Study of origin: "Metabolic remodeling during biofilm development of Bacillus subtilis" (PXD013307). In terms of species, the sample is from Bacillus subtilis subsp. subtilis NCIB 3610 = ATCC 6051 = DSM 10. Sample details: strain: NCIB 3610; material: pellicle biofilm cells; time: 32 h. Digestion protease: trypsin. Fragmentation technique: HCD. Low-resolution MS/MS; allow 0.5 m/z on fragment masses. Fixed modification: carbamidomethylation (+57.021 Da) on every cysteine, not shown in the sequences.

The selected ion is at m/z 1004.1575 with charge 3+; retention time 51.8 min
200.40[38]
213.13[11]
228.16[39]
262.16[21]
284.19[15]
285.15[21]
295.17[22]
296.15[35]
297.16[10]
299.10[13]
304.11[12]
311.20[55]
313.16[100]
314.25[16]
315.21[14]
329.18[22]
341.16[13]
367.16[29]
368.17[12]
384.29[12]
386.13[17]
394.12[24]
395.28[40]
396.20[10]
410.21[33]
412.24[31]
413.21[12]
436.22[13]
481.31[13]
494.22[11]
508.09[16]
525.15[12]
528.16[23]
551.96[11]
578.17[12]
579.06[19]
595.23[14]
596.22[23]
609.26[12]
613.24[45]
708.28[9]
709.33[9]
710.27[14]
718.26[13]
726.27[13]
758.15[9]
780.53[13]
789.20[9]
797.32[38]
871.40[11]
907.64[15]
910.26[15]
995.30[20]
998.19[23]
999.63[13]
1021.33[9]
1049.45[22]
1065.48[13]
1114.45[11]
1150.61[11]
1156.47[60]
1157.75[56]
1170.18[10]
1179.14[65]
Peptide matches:
#1 QALVIEGSDVLAN(deam)HFGMAPGMLTEHESR [leaning, 80%]
#2 QALVIEGSDVLANHFGMAPGMLTEHESR as its M+1 isotope [doubtful, 10%]
#3 something unlisted [doubtful, 10%]
The 1 Da shift has two readings: isotope or deamidation.
Protein: Putative competence-damage inducible protein (cinA, P46323)
Position in protein: 121-148
Interpreted peaks (best match):
262.16: y2
285.15: a3
295.17: b3-18
296.15: b3-17
313.16: b3
329.18: y5^2+
384.29: a4
412.24: b4
413.21: b4 isotope
436.22: y7^2+
528.16: y4
708.28: y13^2+
871.40: y7
998.19: precursor-18^3+
1049.45: y19^2+
1150.61: y21^2+
1156.47: y10
1170.18: y22-18^2+
1179.14: y22^2+